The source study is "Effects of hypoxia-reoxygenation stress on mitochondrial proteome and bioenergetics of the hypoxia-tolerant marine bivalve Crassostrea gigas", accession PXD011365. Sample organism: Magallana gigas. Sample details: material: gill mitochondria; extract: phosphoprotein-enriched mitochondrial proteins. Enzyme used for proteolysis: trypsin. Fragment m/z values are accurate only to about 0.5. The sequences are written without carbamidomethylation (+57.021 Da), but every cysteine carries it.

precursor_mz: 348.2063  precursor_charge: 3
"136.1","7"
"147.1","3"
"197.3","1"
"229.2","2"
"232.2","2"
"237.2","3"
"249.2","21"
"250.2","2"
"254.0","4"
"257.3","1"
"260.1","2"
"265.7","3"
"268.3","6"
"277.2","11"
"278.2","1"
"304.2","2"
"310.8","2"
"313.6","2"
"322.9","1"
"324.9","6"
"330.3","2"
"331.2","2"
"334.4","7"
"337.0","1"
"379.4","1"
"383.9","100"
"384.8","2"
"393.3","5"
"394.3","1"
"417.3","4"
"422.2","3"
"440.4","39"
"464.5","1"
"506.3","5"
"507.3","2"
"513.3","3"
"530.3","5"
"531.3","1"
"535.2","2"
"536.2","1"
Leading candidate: KAALEHVFK - 98%
Mass error: -0.0 ppm | Bonds covered: 5 of 8 | Protein match: CCHC-type domain-containing protein (A0A8W8HLS0) | Residues: 51-59 | Taxon: Magallana gigas | Stretches of unproven order: K1-A2, L4-E5, V7-F8
Ion assignments: b3++ = 136.1 | y1 = 147.1 | y4++ = 265.7 | y2-NH3 = 277.2 | y3 = 393.3 | y3 M+1 = 394.3 | y7++ = 422.2 | b5 = 513.3 | y4 = 530.3 | y4 M+1 = 531.3